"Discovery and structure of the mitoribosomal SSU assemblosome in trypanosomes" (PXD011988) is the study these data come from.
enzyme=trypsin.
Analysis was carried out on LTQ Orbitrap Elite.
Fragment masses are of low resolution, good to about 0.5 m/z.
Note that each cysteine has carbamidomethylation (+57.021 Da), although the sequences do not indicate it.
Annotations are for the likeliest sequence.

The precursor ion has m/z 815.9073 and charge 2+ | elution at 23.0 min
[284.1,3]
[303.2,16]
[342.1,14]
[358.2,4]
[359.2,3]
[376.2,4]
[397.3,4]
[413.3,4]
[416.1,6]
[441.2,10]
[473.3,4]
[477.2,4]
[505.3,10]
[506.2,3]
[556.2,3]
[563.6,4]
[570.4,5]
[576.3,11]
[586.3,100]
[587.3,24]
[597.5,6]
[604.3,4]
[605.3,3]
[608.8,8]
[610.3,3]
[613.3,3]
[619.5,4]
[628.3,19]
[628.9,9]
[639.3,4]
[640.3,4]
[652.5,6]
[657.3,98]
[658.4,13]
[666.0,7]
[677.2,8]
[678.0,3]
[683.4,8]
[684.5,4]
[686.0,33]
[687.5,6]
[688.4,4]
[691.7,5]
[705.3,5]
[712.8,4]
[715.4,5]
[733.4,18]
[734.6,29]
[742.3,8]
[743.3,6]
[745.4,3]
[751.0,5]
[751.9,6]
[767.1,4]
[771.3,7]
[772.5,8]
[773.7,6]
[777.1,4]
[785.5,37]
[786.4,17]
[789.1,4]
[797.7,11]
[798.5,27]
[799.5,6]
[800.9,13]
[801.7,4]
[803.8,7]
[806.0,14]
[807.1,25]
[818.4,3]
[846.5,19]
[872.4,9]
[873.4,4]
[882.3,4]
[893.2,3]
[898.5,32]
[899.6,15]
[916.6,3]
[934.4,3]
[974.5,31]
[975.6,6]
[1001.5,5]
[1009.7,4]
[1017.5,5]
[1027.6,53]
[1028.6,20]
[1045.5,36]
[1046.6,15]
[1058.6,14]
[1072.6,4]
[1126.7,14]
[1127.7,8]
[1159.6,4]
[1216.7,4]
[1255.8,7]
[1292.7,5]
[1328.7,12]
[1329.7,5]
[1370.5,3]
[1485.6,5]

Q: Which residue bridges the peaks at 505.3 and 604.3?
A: Observed 99.0, residue mass 99.1, matched to valine (V).

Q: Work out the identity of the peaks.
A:
y2	303.2
b3-H2O	358.2
b3	376.2
a4	477.2
b4	505.3
b4 M+1	506.2
a5	576.3
y5	586.3
y5 M+1	587.3
b5	604.3
y11^2	628.3
y6-H2O	639.3
y6	657.3
y6 M+1	658.4
y12^2	686.0
a6	705.3
b6-H2O	715.4
b6	733.4
y13^2	734.6
y7	785.5
y7 M+1	786.4
parent-H2O^2	807.1
a7	818.4
b7	846.5
y8	898.5
y8 M+1	899.6
b8	974.5
b8 M+1	975.6
y9-H2O	1009.7
y9	1027.6
y9 M+1	1028.6
b9	1045.5
b9 M+1	1046.6
y10	1126.7
y10 M+1	1127.7
y11	1255.8
b12	1328.7
b12 M+1	1329.7

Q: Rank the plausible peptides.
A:
#1 YPDEVELKAPGEQR (secure)

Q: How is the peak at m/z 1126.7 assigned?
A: m/z 1126.7 represents y10, namely the last 10 residues (VELKAPGEQR), charge 1+.

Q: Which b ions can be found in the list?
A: b3, b4, b5, b6, b7, b8, b9 and b12.

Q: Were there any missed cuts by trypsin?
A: Total missed: 1 (after K8).

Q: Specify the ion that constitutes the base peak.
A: That peak, m/z 586.3, is y5: the last 5 residues (PGEQR), charge 1+.